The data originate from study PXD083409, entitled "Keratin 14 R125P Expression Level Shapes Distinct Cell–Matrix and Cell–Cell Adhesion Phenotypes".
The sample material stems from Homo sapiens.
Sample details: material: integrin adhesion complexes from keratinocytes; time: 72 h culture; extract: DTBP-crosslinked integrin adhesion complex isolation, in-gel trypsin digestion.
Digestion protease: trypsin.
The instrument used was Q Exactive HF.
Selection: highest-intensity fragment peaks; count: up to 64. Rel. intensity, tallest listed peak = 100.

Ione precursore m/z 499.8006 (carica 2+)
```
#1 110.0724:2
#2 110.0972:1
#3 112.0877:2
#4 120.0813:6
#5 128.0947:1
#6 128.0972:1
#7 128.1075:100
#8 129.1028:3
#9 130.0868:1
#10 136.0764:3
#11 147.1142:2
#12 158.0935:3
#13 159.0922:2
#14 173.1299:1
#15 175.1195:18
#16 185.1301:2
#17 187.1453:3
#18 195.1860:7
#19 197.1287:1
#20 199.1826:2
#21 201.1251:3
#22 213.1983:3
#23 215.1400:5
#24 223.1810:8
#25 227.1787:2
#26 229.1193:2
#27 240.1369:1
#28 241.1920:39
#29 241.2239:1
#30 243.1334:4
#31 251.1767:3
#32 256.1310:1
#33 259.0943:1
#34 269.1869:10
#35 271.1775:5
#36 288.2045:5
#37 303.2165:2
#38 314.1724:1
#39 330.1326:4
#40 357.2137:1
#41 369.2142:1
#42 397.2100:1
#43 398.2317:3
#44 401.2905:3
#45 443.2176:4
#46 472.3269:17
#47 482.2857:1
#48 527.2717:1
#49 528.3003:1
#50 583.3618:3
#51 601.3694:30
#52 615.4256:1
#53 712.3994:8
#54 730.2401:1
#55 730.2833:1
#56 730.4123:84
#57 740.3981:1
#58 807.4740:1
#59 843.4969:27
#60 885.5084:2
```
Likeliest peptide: [Acetyl]-LLEEALLR, 85% or other, 15%
Mods: acetylation on the N-terminus | Mass error: +5.9 ppm | Residues whose order the peaks leave open: none
Identified fragments:
112.0877,imm. R-NH3
128.1075,a1+
158.0935,y1-NH3+
175.1195,y1+
185.1301,int(AL)
199.1826,int(LL-CO)
215.1400,int(LE-CO)
227.1787,int(LL)
241.1920,a2+
243.1334,int(LE)
251.1767,b2-H2O+
259.0943,int(EE)
269.1869,b2+
271.1775,y2-NH3+
288.2045,y2+
314.1724,int(EAL)
330.1326,int(EEA)
398.2317,b3+
401.2905,y3+
443.2176,int(LEEA)
472.3269,y4+
527.2717,b4+
583.3618,y5-H2O+
601.3694,y5+
712.3994,y6-H2O+
730.4123,y6+
843.4969,y7+